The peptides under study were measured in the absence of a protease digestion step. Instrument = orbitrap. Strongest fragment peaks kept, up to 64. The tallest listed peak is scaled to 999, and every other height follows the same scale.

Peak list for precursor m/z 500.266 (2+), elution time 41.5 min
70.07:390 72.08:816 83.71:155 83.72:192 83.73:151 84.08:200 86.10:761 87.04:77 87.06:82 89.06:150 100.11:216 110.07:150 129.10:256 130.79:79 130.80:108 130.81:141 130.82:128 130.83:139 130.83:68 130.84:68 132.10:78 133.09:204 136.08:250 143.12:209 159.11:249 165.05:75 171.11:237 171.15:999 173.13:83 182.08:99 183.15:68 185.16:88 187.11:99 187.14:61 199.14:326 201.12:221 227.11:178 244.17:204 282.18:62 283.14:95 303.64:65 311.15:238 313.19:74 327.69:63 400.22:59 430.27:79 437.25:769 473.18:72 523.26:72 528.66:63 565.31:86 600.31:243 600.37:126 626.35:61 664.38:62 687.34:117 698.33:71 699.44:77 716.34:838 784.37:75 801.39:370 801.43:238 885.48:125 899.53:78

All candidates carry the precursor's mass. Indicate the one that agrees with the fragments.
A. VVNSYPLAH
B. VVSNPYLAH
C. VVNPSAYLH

A fits best.

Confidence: 99%
Fragment ions:
171.15  a2
72.08  immonium V
437.25  y4
86.10  immonium L/I
70.07  immonium P
801.39  y7
199.14  b2
136.08  immonium Y
600.31  y5
227.11  y2
110.07  immonium H
687.34  y6
87.06  immonium N
784.37  y7-NH3
313.19  b3
282.18  int PLA
400.22  b4